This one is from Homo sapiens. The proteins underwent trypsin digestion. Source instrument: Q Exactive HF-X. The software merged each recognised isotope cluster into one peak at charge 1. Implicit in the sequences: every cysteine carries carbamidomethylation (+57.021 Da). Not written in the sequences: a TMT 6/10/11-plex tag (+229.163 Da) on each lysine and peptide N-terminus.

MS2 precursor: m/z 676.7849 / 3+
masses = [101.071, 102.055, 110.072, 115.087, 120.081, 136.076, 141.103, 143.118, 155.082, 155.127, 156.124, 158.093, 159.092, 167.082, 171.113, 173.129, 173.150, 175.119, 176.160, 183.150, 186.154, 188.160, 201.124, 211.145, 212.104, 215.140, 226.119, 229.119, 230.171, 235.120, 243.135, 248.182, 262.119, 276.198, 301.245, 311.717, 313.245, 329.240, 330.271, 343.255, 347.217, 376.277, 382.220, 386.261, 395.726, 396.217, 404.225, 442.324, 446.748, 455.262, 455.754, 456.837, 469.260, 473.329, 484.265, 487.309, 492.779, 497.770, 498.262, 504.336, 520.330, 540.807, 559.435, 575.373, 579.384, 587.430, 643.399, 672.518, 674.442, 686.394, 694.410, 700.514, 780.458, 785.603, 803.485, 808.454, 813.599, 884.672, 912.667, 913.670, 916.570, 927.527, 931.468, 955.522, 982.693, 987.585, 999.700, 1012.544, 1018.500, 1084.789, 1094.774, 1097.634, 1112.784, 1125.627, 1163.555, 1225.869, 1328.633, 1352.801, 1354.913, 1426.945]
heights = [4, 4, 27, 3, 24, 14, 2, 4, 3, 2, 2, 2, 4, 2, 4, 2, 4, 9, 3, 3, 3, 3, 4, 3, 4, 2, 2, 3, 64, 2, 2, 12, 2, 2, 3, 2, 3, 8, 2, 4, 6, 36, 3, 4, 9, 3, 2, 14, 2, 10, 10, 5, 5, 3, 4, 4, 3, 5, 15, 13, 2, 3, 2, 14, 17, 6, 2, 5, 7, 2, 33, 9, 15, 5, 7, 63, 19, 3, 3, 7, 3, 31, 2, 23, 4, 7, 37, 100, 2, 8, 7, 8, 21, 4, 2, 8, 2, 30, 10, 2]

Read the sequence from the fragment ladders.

The neutral mass is 2027.333 Da for the 3+ precursor at m/z 676.7849.

Reading from the C-terminal end, the y series starts at water plus a proton (19.018):
y1 376.277: +357.259 = K(+229.16)
y2 504.336: +128.059 = Q
y3 575.373: +71.037 = A
y4 674.442: +99.069 = V
y5 803.485: +129.043 = E
y6 916.570: +113.085 = L/I
Difference between MH+ and the last y ion: 1111.77 = a gap, not read here

b-ion ladder, read starting at the N-terminus, from a single proton (1.007):
b1 587.430: +586.423 = K(+229.16) with the terminal +229.16
b2 700.514: +113.084 = L/I
b3 813.599: +113.085 = L/I
b4 912.667: +99.068 = V
b5 999.700: +87.033 = S
b6 1112.784: +113.084 = L/I
b7 1225.869: +113.085 = L/I
b8 1354.913: +129.044 = E

So the match is KILVSLIEVAQK, and its mass works out to 2027.333 Da. The masses do not tell L from I, so that choice is not read from the ladders.

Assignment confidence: 99%
Fragment assignments:
376.28	y1
504.34	y2
575.37	y3
674.44	y4
803.49	y5
916.57	y6
587.43	b1
700.51	b2
813.60	b3
912.67	b4
456.84	b4++
999.70	b5
1112.78	b6
1225.87	b7
1354.91	b8
487.31	y2-NH3
1094.77	b6-H2O
559.44	a1
672.52	a2
785.60	a3
884.67	a4
1084.79	a6
101.07	immonium Q
102.06	immonium E
230.17	intact tag